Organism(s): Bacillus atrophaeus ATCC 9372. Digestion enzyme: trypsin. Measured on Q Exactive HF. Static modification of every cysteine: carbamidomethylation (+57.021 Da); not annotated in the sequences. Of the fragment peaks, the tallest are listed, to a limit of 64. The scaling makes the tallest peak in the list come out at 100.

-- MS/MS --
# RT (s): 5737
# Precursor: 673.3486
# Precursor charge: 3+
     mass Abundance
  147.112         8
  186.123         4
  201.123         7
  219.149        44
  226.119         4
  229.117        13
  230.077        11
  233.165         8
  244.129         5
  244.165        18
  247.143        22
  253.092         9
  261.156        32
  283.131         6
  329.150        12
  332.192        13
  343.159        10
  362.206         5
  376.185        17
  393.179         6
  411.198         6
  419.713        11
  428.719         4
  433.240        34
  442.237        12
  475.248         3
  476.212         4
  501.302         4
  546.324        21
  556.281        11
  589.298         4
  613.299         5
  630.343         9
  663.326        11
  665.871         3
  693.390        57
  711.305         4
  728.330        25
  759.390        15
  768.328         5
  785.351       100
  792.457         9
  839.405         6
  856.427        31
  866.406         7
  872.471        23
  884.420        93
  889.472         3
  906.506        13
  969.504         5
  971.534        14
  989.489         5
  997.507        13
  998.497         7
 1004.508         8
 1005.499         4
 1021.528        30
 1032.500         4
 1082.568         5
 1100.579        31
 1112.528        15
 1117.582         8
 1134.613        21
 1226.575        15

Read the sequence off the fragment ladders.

The precursor's neutral mass is 2017.024 Da, given m/z 673.3486 and charge 3+.

Reading the y ions from the C-terminus, with water plus a proton (19.018) as the start:
y1 147.112: +128.094 = K
y2 261.156: +114.044 = N
y3 332.192: +71.036 = A
y4 433.240: +101.048 = T
y5 546.324: +113.084 = L/I
y6 693.390: +147.066 = F
y7 792.457: +99.067 = V
y8 906.506: +114.049 = N
y9 1021.528: +115.022 = D
y10 1134.613: +113.085 = L/I
Step from the last y ion to MH+: 883.42 = residues left unassigned

Take a proton (1.007) as the start and read the b series from the N-terminus:
b(n) 329.150: +328.143 = residues left unassigned
b(n) 442.237: +113.087 = L/I
b(n) 556.281: +114.044 = N
b(n) 613.299: +57.018 = G
b(n) 728.330: +115.031 = D
b(n) 785.351: +57.021 = G
b(n) 884.420: +99.069 = V
b(n) 997.507: +113.087 = L/I
b(n) 1112.528: +115.021 = D
b(n) 1226.575: +114.047 = N

Together the steps give (328.143 Da)LNGDGVLDNVFLTANK, with each open stretch written as its mass. Mass does not tell L from I, so L stands for either.

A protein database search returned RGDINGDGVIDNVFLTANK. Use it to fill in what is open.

RGD accounts for the 328.143 gap (calc. 328.150).
Calculated mass 2017.023 Da; observed 2017.024 Da.

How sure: very high
Interpreted peaks: 147.11 (y(1)+), 201.12 (internal DI-CO), 229.12 (internal DI), 230.08 (internal DN), 244.13 (y(2)-NH3+), 261.16 (y(2)+), 329.15 (b(3)+), 332.19 (y(3)+), 343.16 (internal DIN), 362.21 (internal FLT), 393.18 (b(8)++), 433.24 (y(4)+), 442.24 (b(4)+), 476.21 (internal DNVF), 546.32 (y(5)+), 556.28 (b(5)+), 613.30 (b(6)+), 663.33 (b(13)++), 693.39 (y(6)+), 711.31 (b(7)-NH3+), 728.33 (b(7)+), 768.33 (b(8)-NH3+), 785.35 (b(8)+), 792.46 (y(7)+), 856.43 (a(9)+), 866.41 (b(9)-H2O+), 884.42 (b(9)+), 889.47 (y(8)-NH3+), 906.51 (y(8)+), 969.50 (a(10)+), 997.51 (b(10)+), 1004.51 (y(9)-NH3+), 1021.53 (y(9)+), 1112.53 (b(11)+), 1117.58 (y(10)-NH3+), 1134.61 (y(10)+), 1226.58 (b(12)+)
Probably co-isolated: FVEVLEESGLPK (2+, m/z 673.86): 244.17 (y(2)+), 247.14 (b(2)+), 376.19 (b(3)+), 501.30 (y(5)+), 630.34 (y(6)+), 759.39 (y(7)+), 872.47 (y(8)+), 971.53 (y(9)+), 1100.58 (y(10)+)